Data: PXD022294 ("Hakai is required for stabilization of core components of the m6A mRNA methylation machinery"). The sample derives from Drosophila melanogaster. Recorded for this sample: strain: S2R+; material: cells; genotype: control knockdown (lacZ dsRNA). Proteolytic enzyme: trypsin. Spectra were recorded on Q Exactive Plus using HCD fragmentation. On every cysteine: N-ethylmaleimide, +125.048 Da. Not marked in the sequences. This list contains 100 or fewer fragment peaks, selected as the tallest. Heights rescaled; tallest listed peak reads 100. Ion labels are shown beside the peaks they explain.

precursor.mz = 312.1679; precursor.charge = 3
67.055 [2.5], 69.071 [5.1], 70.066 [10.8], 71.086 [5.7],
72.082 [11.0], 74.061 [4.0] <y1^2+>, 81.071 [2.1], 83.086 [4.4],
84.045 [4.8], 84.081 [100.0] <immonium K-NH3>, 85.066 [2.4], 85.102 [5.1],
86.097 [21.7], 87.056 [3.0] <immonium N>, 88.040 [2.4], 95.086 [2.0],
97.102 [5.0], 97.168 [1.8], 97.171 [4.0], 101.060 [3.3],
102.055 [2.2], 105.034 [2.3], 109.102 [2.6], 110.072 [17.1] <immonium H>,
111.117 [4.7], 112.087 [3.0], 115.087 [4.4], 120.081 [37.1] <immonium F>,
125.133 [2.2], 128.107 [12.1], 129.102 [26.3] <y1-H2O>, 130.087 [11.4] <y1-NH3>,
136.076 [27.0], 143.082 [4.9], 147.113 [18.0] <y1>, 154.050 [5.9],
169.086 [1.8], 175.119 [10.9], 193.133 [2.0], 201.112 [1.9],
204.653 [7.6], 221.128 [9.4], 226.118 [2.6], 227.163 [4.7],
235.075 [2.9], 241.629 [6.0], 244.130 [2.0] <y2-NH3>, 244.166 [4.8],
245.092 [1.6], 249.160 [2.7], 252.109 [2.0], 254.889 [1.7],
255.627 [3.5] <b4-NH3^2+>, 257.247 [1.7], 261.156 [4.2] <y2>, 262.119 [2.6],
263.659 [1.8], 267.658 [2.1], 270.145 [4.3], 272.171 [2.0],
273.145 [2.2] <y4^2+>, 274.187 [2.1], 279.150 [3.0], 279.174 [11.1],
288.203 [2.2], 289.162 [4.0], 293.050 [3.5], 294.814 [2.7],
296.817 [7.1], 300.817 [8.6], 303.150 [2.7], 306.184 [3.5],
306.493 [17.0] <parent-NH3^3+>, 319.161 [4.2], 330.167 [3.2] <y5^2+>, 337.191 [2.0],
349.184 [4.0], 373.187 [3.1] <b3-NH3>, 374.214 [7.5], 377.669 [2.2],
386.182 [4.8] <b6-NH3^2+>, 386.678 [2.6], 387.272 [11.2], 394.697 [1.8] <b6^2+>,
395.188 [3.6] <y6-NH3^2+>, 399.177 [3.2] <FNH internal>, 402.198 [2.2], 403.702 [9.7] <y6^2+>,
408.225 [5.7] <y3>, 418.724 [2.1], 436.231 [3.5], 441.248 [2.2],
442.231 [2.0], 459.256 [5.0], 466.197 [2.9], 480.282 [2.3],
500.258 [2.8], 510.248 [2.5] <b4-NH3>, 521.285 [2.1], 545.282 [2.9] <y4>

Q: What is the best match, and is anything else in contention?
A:
1. KFNHFNK (prob. 99%)

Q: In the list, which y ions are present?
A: y1, y2, y3, y4, y5 and y6.

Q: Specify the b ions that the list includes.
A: b6.